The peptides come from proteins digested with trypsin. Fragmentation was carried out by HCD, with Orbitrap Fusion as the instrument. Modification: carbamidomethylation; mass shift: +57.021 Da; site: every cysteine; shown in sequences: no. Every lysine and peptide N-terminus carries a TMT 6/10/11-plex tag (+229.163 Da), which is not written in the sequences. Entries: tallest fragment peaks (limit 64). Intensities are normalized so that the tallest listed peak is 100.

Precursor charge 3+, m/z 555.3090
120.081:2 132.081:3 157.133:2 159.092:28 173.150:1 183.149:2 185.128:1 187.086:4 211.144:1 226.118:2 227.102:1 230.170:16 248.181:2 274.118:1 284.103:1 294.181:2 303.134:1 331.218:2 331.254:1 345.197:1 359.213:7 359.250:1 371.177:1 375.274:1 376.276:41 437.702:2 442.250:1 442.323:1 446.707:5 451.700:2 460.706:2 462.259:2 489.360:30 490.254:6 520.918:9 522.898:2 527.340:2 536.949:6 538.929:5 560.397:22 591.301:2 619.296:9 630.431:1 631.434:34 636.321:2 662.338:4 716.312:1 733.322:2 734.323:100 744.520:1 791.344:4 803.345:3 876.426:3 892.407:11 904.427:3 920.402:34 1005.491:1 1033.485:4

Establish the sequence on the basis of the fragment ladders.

Precursor m/z = 555.3090, charge = 3+, neutral mass = 1662.905 Da.

y series from the C-terminal end, starting value H2O + H+ (19.018):
y1 376.276: +357.258 = K(+229.16)
y2 489.360: +113.084 = L/I
y3 560.397: +71.037 = A
y4 631.434: +71.037 = A
y5 744.520: +113.086 = L/I
Subtracting the last y ion from MH+: 919.39 = unidentified residues

b series (read from the N-terminus; start 1.007, a proton):
b1 359.213: +358.206 = E with the terminal +229.16
b2 490.254: +131.041 = M
b3 619.296: +129.042 = E
b4 734.323: +115.027 = D
b5 920.402: +186.079 = W
b6 1033.485: +113.083 = L/I

The sequence assigned to this spectrum is EMEDWIAALK, and its computed mass is 1662.906 Da. The mass differences alone cannot distinguish L from I.

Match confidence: high
Peak assignments: 157.133 -> internal-IA-CO | 159.092 -> imm(W) | 185.128 -> internal-IA | 230.170 -> cleaved tag | 331.218 -> a1+ | 359.213 -> b1+ | 359.250 -> y1-NH3+ | 376.276 -> y1+ | 462.259 -> a2+ | 489.360 -> y2+ | 490.254 -> b2+ | 560.397 -> y3+ | 591.301 -> a3+ | 619.296 -> b3+ | 631.434 -> y4+ | 716.312 -> b4-H2O+ | 734.323 -> b4+ | 744.520 -> y5+ | 892.407 -> a5+ | 920.402 -> b5+ | 1005.491 -> a6+ | 1033.485 -> b6+